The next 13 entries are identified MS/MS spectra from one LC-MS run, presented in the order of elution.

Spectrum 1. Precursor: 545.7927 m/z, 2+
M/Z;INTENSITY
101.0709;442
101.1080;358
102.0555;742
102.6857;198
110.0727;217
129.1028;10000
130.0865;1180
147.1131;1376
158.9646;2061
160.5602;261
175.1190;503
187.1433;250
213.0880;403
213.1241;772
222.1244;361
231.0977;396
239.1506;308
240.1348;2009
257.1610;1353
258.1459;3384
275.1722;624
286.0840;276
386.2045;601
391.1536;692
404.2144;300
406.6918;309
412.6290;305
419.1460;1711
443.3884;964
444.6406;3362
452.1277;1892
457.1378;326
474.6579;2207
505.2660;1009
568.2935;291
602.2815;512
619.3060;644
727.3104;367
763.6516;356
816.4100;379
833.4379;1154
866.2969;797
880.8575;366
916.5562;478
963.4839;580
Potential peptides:
1. KETLNTEQK - 0.99
PTMs: none; Formula: C45H79N13O18
Ion assignments:
101.0709 immonium Q
101.1080 a1
102.0555 immonium E
129.1028 y1-H2O
130.0865 y1-NH3
147.1131 y1
240.1348 b2-H2O
257.1610 y2-H2O
258.1459 b2
275.1722 y2
386.2045 y3-H2O
404.2144 y3
505.2660 y4
602.2815 y5-NH3
619.3060 y5
816.4100 b7
833.4379 y7

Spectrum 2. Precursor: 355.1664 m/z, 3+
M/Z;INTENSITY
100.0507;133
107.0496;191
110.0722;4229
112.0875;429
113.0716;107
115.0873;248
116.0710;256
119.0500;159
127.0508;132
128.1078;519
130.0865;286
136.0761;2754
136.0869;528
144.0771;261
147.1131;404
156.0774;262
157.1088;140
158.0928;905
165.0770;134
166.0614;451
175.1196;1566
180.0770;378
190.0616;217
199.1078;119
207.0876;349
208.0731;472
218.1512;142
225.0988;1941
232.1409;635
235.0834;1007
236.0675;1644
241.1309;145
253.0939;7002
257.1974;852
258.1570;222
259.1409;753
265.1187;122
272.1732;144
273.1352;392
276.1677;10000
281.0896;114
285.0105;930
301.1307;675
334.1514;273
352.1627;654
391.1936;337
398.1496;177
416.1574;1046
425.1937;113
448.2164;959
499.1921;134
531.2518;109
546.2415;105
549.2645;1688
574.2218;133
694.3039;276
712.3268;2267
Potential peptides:
1. VDHYTGDTR - 0.99
PTMs: none; Formula: C44H66N14O17
Ion assignments:
110.0722 immonium H
112.0875 immonium R-NH3
136.0761 immonium Y
157.1088 y1-H2O
158.0928 y1-NH3
175.1196 y1
225.0988 internal DH-CO
253.0939 internal DH
258.1570 y2-H2O
259.1409 y2-NH3
265.1187 internal YT
273.1352 internal HY-CO
276.1677 y2
301.1307 internal HY
334.1514 b3-H2O
352.1627 b3
391.1936 y3
416.1574 internal DHY
425.1937 y7++
448.2164 y4
531.2518 y5-H2O
549.2645 y5
712.3268 y6

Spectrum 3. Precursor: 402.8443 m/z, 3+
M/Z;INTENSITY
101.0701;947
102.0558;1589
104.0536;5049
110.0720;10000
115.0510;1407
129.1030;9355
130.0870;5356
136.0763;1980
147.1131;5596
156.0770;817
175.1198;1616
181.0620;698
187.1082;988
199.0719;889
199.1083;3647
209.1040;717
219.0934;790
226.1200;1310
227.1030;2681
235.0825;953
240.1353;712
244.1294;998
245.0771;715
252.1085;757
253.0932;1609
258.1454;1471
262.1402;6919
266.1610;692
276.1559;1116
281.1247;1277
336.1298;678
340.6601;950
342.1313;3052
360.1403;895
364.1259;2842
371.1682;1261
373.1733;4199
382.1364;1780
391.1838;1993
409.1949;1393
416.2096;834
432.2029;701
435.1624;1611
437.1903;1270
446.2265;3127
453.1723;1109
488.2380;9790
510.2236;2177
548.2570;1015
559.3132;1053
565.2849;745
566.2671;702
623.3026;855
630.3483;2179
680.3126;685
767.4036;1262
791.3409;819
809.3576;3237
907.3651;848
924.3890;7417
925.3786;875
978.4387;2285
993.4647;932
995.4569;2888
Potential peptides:
1. MEDHAISM(ox)EK - 0.99
PTMs: oxidation on M8; Formula: C48H79N13O19S2
Ion assignments:
102.0558 immonium E
104.0536 immonium M
110.0720 immonium H
129.1030 y1-H2O
130.0870 y1-NH3
147.1131 y1
258.1454 y2-H2O
276.1559 y2
364.1259 internal EDH-H2O
382.1364 internal EDH
416.2096 y7++
446.2265 y4-CH4SO
453.1723 internal EDHA
510.2236 y4
559.3132 y5-CH4SO
623.3026 y5
630.3483 y6-CH4SO
767.4036 y7-CH4SO

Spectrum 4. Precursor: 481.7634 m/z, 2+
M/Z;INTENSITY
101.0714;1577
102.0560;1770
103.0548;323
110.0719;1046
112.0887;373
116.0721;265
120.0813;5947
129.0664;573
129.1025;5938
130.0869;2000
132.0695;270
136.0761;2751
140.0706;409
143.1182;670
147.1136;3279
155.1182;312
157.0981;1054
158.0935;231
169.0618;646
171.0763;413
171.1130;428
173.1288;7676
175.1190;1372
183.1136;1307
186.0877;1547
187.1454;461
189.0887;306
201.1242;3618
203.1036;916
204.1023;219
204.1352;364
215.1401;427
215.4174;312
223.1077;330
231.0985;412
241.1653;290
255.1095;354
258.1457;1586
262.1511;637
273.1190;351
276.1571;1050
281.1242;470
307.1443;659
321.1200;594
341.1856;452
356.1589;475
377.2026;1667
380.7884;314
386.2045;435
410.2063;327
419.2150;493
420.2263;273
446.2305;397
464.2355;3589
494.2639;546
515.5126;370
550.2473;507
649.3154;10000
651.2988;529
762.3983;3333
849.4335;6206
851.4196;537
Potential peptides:
1. ISIGQSTEK - 0.99
PTMs: none; Formula: C40H71N11O16
Ion assignments:
101.0714 immonium Q
102.0560 immonium E
129.1025 y1-H2O
130.0869 y1-NH3
143.1182 internal IG-CO
147.1136 y1
158.0935 internal GQ-CO
171.0763 internal ST-H2O
171.1130 internal IG
173.1288 a2
183.1136 b2-H2O
186.0877 internal GQ
189.0887 internal ST
201.1242 b2
203.1036 internal TE-CO
231.0985 internal TE
255.1095 internal GQS-H2O
258.1457 y2-H2O
273.1190 internal GQS
276.1571 y2
377.2026 y3
386.2045 internal SIGQ
446.2305 y4-H2O
464.2355 y4
649.3154 y6
762.3983 y7
849.4335 y8

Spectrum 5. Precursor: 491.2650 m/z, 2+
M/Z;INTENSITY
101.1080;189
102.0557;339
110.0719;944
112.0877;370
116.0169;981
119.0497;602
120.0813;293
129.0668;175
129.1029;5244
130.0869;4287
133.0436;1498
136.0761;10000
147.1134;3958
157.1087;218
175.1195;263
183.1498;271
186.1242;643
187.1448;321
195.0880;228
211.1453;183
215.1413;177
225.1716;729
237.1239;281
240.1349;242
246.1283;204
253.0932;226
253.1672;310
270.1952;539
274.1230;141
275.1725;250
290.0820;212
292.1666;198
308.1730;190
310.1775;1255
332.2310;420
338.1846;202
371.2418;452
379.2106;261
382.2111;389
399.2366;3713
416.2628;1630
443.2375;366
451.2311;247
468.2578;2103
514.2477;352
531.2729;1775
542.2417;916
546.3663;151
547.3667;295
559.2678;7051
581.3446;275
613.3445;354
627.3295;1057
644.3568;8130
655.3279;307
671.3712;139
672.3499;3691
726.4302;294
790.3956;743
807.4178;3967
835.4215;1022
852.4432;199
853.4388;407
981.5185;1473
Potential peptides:
1. RLEC(cam)LYK - 0.95
PTMs: carbamidomethylation on C4; Formula: C43H72N12O12S
Ion assignments:
101.1080 immonium K
102.0557 immonium E
112.0877 immonium R-NH3
129.1029 y1-H2O
130.0869 y1-NH3
133.0436 immonium C(cam)
136.0761 immonium Y
147.1134 y1
246.1283 internal C(cam)L-CO
253.1672 b2-NH3
270.1952 b2
274.1230 internal C(cam)L
290.0820 internal EC(cam)
292.1666 y2-H2O
310.1775 y2
371.2418 a3
382.2111 b3-NH3
399.2366 b3
531.2729 a4
542.2417 b4-NH3
559.2678 b4
644.3568 a5
655.3279 b5-NH3
672.3499 b5
807.4178 y6-H2O
835.4215 b6
981.5185 parent

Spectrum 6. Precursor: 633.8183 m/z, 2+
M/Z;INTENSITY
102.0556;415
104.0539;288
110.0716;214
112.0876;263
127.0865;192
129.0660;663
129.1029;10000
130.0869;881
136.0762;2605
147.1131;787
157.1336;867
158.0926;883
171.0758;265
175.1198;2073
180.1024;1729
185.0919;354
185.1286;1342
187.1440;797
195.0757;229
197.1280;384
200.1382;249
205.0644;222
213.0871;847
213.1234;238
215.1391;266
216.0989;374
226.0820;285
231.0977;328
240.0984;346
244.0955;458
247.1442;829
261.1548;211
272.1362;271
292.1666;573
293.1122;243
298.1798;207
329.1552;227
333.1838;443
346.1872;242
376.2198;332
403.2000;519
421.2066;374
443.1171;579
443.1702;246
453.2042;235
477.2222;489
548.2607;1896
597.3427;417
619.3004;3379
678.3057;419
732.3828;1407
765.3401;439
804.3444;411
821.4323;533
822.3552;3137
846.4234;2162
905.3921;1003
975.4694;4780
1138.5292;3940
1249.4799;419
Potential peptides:
1. KYENIAAMGNR - 0.99
PTMs: none; Formula: C53H87N17O17S
Ion assignments:
102.0556 immonium E
104.0539 immonium M
112.0876 immonium R-NH3
136.0762 immonium Y
157.1336 internal IA-CO
158.0926 y1-NH3
175.1198 y1
185.1286 internal IA
216.0989 internal EN-CO
226.0820 internal EN-H2O
244.0955 internal EN
272.1362 y2-NH3
292.1666 b2
293.1122 internal YE
329.1552 y3-NH3
346.1872 y3
403.2000 b3-H2O
421.2066 b3
477.2222 y4
548.2607 y5
619.3004 y6
732.3828 y7
846.4234 y8
975.4694 y9
1138.5292 y10

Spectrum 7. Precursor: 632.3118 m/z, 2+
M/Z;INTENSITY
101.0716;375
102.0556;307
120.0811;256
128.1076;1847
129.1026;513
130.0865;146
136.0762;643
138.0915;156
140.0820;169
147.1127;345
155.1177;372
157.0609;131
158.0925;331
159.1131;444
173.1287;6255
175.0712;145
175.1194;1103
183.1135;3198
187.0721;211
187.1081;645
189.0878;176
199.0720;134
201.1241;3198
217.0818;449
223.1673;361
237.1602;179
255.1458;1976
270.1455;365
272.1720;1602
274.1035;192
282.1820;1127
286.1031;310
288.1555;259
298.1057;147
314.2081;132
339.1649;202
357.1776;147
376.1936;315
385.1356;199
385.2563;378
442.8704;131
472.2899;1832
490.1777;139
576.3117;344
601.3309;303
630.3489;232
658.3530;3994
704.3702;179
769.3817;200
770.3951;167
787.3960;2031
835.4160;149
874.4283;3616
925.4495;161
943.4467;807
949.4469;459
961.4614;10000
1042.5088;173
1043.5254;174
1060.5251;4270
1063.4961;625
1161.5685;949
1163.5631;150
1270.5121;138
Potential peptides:
1. SLNGGMQSLSNR - 0.98
PTMs: none; Formula: C49H86N18O19S
Ion assignments:
101.0716 immonium Q
158.0925 y1-NH3
173.1287 a2
175.1194 y1
183.1135 b2-H2O
201.1241 b2
270.1455 internal SLS-H2O
288.1555 internal SLS
376.1936 y3
576.3117 y5
704.3702 y6
835.4160 y7
874.4283 y8-H2O
949.4469 y9
1063.4961 y10

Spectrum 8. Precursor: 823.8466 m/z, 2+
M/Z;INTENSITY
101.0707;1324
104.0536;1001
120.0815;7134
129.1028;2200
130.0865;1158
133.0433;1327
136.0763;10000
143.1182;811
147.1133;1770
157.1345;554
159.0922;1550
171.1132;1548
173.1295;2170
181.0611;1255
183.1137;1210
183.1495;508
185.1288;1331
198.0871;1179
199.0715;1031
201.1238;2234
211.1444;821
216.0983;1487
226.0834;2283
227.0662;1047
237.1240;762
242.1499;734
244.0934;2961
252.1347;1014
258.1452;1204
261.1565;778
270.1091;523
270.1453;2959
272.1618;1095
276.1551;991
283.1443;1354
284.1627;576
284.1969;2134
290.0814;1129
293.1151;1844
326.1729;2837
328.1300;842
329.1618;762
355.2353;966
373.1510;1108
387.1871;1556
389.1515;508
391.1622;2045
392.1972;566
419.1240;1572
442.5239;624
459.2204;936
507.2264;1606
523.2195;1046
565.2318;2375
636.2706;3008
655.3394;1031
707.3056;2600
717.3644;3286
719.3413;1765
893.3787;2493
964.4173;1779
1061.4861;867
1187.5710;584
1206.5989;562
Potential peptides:
1. QDFYEAWAAC(cam)EEK - 0.99
PTMs: carbamidomethylation on C10; Formula: C73H99N17O25S
Ion assignments:
101.0707 a1
120.0815 immonium F
129.1028 y1-H2O
130.0865 y1-NH3
133.0433 immonium C(cam)
136.0763 immonium Y
147.1133 y1
159.0922 immonium W
216.0983 a2
226.0834 b2-H2O
227.0662 b2-NH3
244.0934 b2
258.1452 y2-H2O
276.1551 y2
290.0814 internal C(cam)E
293.1151 internal YE
329.1618 internal AWA
373.1510 b3-H2O
387.1871 y3-H2O
391.1622 b3
419.1240 internal C(cam)EE
565.2318 y4
636.2706 y5
707.3056 y6
893.3787 y7
964.4173 y8

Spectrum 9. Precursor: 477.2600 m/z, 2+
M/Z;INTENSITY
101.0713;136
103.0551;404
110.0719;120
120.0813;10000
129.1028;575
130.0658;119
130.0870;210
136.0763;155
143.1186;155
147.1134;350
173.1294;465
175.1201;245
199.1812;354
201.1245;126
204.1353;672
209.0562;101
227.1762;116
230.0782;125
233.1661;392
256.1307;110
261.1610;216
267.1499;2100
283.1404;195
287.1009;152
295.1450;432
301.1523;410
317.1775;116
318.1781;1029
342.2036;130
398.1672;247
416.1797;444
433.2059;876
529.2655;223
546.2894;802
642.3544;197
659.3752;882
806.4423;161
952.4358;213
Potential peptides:
1. FFLLDNGK - 0.99
PTMs: none; Formula: C46H68N10O12
Ion assignments:
120.0813 immonium F
129.1028 y1-H2O
130.0870 y1-NH3
147.1134 y1
199.1812 internal LL-CO
204.1353 y2
227.1762 internal LL
230.0782 internal DN
233.1661 internal FL-CO
261.1610 internal FL
267.1499 a2
287.1009 internal DNG
295.1450 b2
301.1523 y3-NH3
318.1781 y3
342.2036 internal LLD
416.1797 y4-NH3
433.2059 y4
529.2655 y5-NH3
546.2894 y5
642.3544 y6-NH3
659.3752 y6
806.4423 y7

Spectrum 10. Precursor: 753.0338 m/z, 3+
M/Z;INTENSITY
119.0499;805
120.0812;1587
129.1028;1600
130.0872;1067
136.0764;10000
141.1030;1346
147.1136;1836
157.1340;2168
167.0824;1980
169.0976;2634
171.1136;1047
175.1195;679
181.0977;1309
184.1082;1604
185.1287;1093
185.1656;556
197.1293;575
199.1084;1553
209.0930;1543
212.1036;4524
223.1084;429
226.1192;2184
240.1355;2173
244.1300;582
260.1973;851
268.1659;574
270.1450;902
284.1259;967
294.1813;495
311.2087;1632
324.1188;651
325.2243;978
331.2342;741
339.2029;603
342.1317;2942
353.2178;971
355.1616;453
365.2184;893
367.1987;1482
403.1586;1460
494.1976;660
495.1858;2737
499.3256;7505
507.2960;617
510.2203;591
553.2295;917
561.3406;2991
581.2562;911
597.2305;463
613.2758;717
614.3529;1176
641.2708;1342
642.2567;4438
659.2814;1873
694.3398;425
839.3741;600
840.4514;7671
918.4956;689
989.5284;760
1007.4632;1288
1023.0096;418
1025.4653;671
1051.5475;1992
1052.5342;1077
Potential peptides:
1. QPDGNFPTVSYPNPEDPAALK - 0.90
PTMs: none; Formula: C101H149N25O34
Ion assignments:
120.0812 immonium F
129.1028 y1-H2O
130.0872 y1-NH3
136.0764 immonium Y
141.1030 internal PA-CO
147.1136 y1
169.0976 internal PA
171.1136 internal PT-CO
181.0977 internal PT-H2O
184.1082 internal PN-CO
199.1084 internal PT
209.0930 b2-NH3
212.1036 internal PN
226.1192 b2
240.1355 internal PAA
260.1973 y2
284.1259 internal DPA
324.1188 b3-NH3
331.2342 y3
342.1317 internal PED
353.2178 internal PAAL
355.1616 internal DPAA
494.1976 b5-H2O
495.1858 b5-NH3
499.3256 y5
510.2203 internal PEDPA
553.2295 internal PNPED
581.2562 internal PEDPAA
614.3529 y6
641.2708 b6-H2O
642.2567 b6-NH3
659.2814 b6
839.3741 b8-H2O
840.4514 y8
1025.4653 b10-H2O
1051.5475 y10
Likely also present: ALSNMAIEDPVAFK, charge 2, m/z 753.39; its peaks: b2 185.1287, y2 294.1813, y3 365.2184, y5 561.3406, y8 918.4956, y9 989.5284

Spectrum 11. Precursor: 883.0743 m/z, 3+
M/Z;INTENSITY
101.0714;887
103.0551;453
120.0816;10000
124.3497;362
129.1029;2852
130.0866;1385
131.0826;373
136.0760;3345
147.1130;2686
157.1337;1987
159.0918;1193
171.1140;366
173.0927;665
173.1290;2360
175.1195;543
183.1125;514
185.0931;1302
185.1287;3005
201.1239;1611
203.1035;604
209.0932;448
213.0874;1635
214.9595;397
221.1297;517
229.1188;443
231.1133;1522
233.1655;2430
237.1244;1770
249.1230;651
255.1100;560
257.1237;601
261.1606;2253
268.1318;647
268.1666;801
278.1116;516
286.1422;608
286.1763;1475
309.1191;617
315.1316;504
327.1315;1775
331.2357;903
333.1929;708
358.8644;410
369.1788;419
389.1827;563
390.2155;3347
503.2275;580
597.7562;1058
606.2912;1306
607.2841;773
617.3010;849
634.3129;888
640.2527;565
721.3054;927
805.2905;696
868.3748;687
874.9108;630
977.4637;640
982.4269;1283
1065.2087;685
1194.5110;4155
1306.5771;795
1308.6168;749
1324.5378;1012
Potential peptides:
1. LAAYNTANGTFTVEPDNFDTDGWK - 0.90
PTMs: none; Formula: C118H167N29O41
Ion assignments:
120.0816 immonium F
129.1029 y1-H2O
130.0866 y1-NH3
136.0760 immonium Y
147.1130 y1
157.1337 a2
159.0918 immonium W
173.0927 internal TA
173.1290 internal TV-CO
183.1125 internal TV-H2O
185.0931 internal PD-CO
185.1287 b2
201.1239 internal TV
213.0874 internal PD
221.1297 internal TF-CO
229.1188 internal VE
231.1133 internal TF-H2O
249.1230 internal TF
278.1116 internal YN
327.1315 internal PDN
333.1929 y2
390.2155 y3
597.7562 y10++
606.2912 y5
617.3010 b6-NH3
634.3129 b6
721.3054 y6
868.3748 y7
977.4637 b10
982.4269 y8
1194.5110 y10

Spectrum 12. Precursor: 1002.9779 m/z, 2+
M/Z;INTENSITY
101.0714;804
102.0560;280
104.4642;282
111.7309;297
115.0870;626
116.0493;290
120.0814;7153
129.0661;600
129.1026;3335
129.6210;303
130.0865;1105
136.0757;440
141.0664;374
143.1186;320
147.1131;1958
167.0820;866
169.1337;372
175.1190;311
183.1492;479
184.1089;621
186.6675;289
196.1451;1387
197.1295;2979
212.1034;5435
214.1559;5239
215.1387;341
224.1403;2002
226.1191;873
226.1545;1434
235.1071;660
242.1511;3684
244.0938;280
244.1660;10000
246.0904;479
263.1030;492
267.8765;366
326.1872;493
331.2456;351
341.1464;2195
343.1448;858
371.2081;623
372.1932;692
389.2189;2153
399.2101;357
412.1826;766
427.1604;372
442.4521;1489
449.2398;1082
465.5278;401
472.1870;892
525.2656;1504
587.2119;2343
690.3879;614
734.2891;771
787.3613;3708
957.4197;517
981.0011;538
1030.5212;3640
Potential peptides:
1. QLFPNMEDPQDALFDPK - 0.90
PTMs: none; Formula: C90H133N21O29S
Ion assignments:
101.0714 a1
102.0560 immonium E
120.0814 immonium F
129.1026 y1-H2O
130.0865 y1-NH3
147.1131 y1
184.1089 internal PN-CO
212.1034 internal PN
214.1559 a2
224.1403 b2-H2O
226.1191 internal PQ
226.1545 y2-H2O
235.1071 internal FD-CO
242.1511 b2
244.0938 internal QD
244.1660 y2
246.0904 internal NM
263.1030 internal FD
341.1464 internal DPQ
343.1448 internal PNM
371.2081 b3-H2O
372.1932 b3-NH3
389.2189 b3
412.1826 internal PQDA
472.1870 internal PNME
525.2656 internal PQDAL
587.2119 internal PNMED
690.3879 y6
957.4197 b8-H2O
1030.5212 y9

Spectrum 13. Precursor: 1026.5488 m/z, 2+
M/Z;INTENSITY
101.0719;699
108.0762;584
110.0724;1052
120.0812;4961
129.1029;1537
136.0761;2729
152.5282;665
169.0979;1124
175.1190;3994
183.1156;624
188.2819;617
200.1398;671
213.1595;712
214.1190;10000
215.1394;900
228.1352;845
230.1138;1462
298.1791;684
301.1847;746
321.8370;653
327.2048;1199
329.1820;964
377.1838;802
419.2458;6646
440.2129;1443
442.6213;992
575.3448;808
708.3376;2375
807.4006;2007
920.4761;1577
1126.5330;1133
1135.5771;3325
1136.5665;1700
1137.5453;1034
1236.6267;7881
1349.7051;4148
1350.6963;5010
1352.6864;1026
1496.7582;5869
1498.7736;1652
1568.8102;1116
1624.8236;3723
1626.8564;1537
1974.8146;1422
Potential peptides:
1. VNLTGAFLTSQIVSSDMLR - 0.99
PTMs: none; Formula: C89H150N24O29S
Ion assignments:
101.0719 immonium Q
120.0812 immonium F
175.1190 y1
200.1398 internal NL-CO
213.1595 internal IV
214.1190 b2
215.1394 internal LT
228.1352 internal NL
230.1138 internal TGA
327.2048 b3
329.1820 internal NLT
377.1838 internal TGAF
419.2458 y3
708.3376 y6
807.4006 y7
920.4761 y8
1135.5771 y10
1236.6267 y11
1349.7051 y12
1496.7582 y13
1624.8236 y15

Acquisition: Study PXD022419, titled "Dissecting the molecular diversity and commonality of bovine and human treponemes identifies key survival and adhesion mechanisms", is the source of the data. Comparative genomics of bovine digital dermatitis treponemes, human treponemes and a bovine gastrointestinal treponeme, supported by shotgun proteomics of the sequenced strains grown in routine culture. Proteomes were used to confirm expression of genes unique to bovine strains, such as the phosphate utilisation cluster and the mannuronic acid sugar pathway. Sample details: organism: Treponema sp. T19; material: cell pellet. The proteins underwent trypsin digestion. The data come from Q Exactive.